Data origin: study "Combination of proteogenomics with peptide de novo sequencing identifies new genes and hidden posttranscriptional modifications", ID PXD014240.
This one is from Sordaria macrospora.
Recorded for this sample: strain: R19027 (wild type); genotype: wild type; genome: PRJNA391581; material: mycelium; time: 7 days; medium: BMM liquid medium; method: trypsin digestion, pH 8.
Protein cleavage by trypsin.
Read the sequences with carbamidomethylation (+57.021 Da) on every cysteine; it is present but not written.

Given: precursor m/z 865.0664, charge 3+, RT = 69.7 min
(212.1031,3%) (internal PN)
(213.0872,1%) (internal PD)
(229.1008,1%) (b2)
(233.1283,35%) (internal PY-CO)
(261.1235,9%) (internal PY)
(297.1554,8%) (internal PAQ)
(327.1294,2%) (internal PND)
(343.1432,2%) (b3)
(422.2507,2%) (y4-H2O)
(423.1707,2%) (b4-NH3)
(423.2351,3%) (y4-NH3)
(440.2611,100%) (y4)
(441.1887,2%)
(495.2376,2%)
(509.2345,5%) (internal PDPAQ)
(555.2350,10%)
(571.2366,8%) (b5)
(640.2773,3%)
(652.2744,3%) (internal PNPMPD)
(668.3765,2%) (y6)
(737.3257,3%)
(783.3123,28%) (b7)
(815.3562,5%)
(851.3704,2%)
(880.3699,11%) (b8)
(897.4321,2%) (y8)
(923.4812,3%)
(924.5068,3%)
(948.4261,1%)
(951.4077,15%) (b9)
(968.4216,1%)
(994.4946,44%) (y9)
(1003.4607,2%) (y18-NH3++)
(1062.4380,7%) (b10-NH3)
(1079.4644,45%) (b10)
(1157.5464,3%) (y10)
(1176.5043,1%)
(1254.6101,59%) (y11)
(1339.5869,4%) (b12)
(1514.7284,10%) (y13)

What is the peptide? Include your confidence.
  MPNPMPDPAQPYPYPNDLDPPAR: near certain

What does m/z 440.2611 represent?
m/z 440.2611 is assigned as y4, that is, the last 4 residues (PPAR), charge 1+.

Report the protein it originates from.
Proteasome inhibitor PI31 subunit (SMACR_12851, A0A8S8ZTG3), residues 224 to 246.

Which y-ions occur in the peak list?
y4, y6, y8, y9, y10, y11 and y13.

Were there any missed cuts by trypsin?
Missed cleavages: none.